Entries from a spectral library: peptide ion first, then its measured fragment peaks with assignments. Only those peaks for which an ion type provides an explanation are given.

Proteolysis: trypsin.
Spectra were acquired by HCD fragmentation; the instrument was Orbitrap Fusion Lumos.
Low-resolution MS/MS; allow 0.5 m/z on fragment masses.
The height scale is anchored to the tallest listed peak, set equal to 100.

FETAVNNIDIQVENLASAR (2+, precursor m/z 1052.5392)
249.1	39	a2
277.2	42	b2
378.2	30	b3
530.3	29	b5-H2O
760.5	37	y7
776.5	88	b7
777.4	44	b7 isotope
859.7	41	y8
889.3	35	b8
987.5	60	y9
1100.5	53	y10
1101.7	30	y10 isotope
1215.7	100	y11
1216.6	72	y11 isotope
1328.7	87	y12
1329.6	54	y12 isotope
1442.8	35	y13
1556.8	51	y14
1557.9	57	y14 isotope
Reliability: near certain, 99%

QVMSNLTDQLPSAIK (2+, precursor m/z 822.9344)
200.2	60	a2
210.2	13	b2-H2O
228.1	26	b2
260.2	16	y2
341.1	17	b3-H2O
342.1	21	b3-NH3
359.2	11	b3
515.3	100	y5
516.3	27	y5 isotope
543.3	10	b5-NH3
628.4	20	y6
656.3	22	b6-NH3
739.5	10	y7-NH3
756.5	22	y7
814.2	33	precursor-H2O^2
871.6	35	y8
972.6	57	y9
973.5	24	y9 isotope
1085.7	18	y10
1112.6	17	b10-H2O
1199.7	15	y11
1286.8	31	y12
1287.8	22	y12 isotope
1417.9	31	y13
1418.8	30	y13 isotope
Reliability: near certain, 99%

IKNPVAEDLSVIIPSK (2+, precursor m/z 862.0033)
234.2	9	y2
242.2	23	b2
331.2	100	y3
356.3	39	b3
357.2	7	b3 isotope
444.3	19	y4
557.4	7	y5
684.7	12	y13^2
741.8	7	y14^2
743.5	11	y7
805.6	7	y15^2
856.6	7	y8
971.7	8	y9
1100.7	12	y10
1166.7	12	b11
1171.7	28	y11
1172.7	10	y11 isotope
1279.8	15	b12
1280.9	13	b12 isotope
1367.9	50	y13
1368.8	29	y13 isotope
1392.9	14	b13
1393.9	11	b13 isotope
1482.0	18	y14
1482.9	10	y14 isotope
Reliability: near certain, 99%

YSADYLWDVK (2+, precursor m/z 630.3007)
223.1	80	a2
233.0	35	b2-H2O
246.1	31	y2
251.1	26	b2
304.2	15	b3-H2O
361.2	23	y3
437.2	17	b4
547.4	58	y4
548.2	19	y4 isotope
621.4	19	precursor-H2O^2
660.4	29	y5
823.5	33	y6
824.4	22	y6 isotope
938.5	65	y7
939.4	19	y7 isotope
1009.6	100	y8
1010.5	42	y8 isotope
1014.5	39	b8
1015.6	15	b8 isotope
1096.5	93	y9
1097.6	44	y9 isotope
Reliability: near certain, 99%

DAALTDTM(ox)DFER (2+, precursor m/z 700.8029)
159.1	20	a2
175.2	12	y1
187.1	73	b2
258.2	84	b3
343.3	8	a4
371.2	10	b4
451.3	18	y3
472.3	10	b5
515.8	8	y8^2
566.2	10	y4
598.9	11	y10-H2O^2
713.4	8	y5
814.5	33	y6
815.4	8	y6 isotope
929.5	34	y7
930.4	18	y7 isotope
1012.5	10	y8-H2O
1030.5	100	y8
1031.4	50	y8 isotope
1079.6	22	b10-H2O
1080.6	10	b10-H2O isotope
1143.6	19	y9
1144.6	10	y9 isotope
1214.6	9	y10
Reliability: near certain, 99%